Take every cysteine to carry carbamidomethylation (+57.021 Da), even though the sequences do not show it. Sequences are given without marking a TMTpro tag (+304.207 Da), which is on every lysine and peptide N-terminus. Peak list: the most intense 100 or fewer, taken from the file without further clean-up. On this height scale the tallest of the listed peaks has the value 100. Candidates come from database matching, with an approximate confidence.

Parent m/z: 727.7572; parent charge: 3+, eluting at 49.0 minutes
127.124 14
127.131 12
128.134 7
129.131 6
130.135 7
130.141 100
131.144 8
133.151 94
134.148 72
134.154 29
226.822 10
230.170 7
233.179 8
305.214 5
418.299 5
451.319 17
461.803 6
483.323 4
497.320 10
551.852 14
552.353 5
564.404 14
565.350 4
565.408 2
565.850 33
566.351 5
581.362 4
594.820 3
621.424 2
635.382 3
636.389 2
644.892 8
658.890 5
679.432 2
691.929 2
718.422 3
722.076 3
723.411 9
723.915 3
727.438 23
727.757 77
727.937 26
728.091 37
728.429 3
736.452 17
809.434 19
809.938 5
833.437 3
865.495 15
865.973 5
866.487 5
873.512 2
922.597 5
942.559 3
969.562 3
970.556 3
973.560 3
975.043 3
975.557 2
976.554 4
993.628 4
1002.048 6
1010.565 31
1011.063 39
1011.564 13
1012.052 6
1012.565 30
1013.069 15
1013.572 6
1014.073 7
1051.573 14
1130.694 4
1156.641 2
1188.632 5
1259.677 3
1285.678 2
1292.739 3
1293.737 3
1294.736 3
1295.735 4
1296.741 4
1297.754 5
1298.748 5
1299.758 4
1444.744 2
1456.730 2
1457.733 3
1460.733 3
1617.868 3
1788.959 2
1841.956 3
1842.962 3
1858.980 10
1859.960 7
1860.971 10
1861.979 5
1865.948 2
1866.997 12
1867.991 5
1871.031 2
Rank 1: KGQAHWEGDIK 99%
Modified residues: only the fixed ones
Chemical formula: C80[13C]21H160N20[15N]6O26
Calculated mass: 2180.2524 Da
Error: -1.2 ppm
Explained intensity: 62%
Cleavages seen: 9 of 10
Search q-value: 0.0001
Measured neutral mass: 2180.250 Da
Fragment matches: reporter (127.12); reporter (127.13); reporter (128.13); reporter (129.13); reporter (130.14); reporter (130.14); reporter (131.14); reporter (133.15); reporter (134.15); reporter (134.15); cleaved tag (305.21); y1+ (451.32); b3++ (461.80); b4++ (497.32); y2+ (564.40); y2+ M+1 (565.41); b5++ (565.85); b5++ M+1 (566.35); y7++ (594.82); b6++ (658.89); y3+ (679.43); parent-NH3+++ (722.08); b7++ (723.41); b7++ M+1 (723.92); parent+++ (727.76); parent+++ M+1 (728.09); parent+++ M+2 (728.43); y4+ (736.45); b9++ (809.43); b9++ M+1 (809.94); y5+ (865.50); b10++ (865.97); b3+ (922.60); b4+ (993.63); y6+ (1051.57); b5+ (1130.69); y7+ (1188.63); y8+ (1259.68); y10+ (1444.74); b9+ (1617.87)

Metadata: The digesting enzyme was trypsin. Analysis was carried out on Orbitrap Fusion Lumos.